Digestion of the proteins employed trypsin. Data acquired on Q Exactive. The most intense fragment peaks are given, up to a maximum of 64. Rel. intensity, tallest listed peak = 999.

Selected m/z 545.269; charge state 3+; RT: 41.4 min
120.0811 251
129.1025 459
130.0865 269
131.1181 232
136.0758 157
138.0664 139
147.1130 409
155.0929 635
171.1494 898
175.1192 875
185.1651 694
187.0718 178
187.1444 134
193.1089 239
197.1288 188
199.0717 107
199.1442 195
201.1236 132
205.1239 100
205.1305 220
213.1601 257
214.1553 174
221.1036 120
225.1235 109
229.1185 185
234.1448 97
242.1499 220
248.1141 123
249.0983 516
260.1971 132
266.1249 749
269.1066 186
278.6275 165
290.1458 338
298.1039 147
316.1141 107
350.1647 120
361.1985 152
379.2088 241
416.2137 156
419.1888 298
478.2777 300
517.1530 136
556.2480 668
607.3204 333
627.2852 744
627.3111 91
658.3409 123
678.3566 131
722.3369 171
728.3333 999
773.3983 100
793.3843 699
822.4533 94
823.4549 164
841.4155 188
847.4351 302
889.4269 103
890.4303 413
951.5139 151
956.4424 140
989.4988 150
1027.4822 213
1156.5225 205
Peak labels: 175.1192 [y1 +R], 290.1458 [y2 +D], 419.1888 [y3 +E], 556.2480 [y4 +H], 278.6275 [y4++], 627.2852 [y5 +A], 728.3333 [y6 +T], 841.4155 [y7 +I], 956.4424 [y8 +D], 1027.4822 [y9 +A], 1156.5225 [y10 +E], 266.1249 [b2 +HQ], 379.2088 [b3 +L], 478.2777 [b4 +V], 607.3204 [b5 +E], 678.3566 [b6 +A], 793.3843 [b7 +D], 248.1141 [b2-H2O], 249.0983 [b2-NH3], 361.1985 [b3-H2O], 989.4988 [b9-H2O], 185.1651 [internal LV-CO], 187.0718 [internal AD], 201.1236 [internal VE-CO], 213.1601 [internal LV], 214.1553 [internal QL-CO], 229.1185 [internal VE], 242.1499 [internal QL], 298.1039 [internal EAD-H2O], 316.1141 [internal EAD]
Proposed peptide: HQLVEADITAHEDR
Certainty: near certain
Close rivals: n/a
Calculated mass: 1632.7856 Da; Bond coverage: 12 of 13; Precursor neutral mass: 1632.785 Da; Residues whose order the peaks leave open: H1-Q2